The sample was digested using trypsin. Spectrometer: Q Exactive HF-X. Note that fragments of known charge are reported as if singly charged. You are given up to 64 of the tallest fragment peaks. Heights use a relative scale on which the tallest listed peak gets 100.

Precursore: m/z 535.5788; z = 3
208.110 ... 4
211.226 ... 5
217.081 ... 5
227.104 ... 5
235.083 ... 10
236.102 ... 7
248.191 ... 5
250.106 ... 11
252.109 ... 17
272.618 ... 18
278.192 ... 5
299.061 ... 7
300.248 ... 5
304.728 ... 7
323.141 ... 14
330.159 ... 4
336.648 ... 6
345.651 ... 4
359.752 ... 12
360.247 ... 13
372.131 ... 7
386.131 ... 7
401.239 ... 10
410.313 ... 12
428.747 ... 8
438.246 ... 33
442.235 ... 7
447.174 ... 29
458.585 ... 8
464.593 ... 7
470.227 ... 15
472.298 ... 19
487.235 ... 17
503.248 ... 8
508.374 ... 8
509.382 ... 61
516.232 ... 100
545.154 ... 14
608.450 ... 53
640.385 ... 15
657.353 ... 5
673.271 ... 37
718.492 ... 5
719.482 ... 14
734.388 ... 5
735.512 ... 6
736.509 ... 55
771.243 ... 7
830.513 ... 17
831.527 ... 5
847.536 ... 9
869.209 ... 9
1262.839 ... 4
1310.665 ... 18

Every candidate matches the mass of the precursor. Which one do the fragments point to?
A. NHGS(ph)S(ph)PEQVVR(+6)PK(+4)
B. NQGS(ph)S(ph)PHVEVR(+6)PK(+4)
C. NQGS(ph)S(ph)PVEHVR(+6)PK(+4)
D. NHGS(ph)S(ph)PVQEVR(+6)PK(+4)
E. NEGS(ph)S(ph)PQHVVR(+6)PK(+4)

NHGS(ph)S(ph)PEQVVR(+6)PK(+4) (A). Match counts for b and y ions: 7 for A, 3 for B, 3 for C, 4 for D and 5 for E.

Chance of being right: 99%
Annotation: 248.191 y2, 410.313 y3, 509.382 y4, 608.450 y5, 304.728 y5(2+), 736.509 y6, 252.109 b2, 719.482 y6-NH3, 360.247 y6-NH3(2+), 847.536 y7-H2O, 235.083 b2-NH3, 545.154 b5-H3PO4, 771.243 b7-H3PO4, 386.131 b7-H3PO4(2+)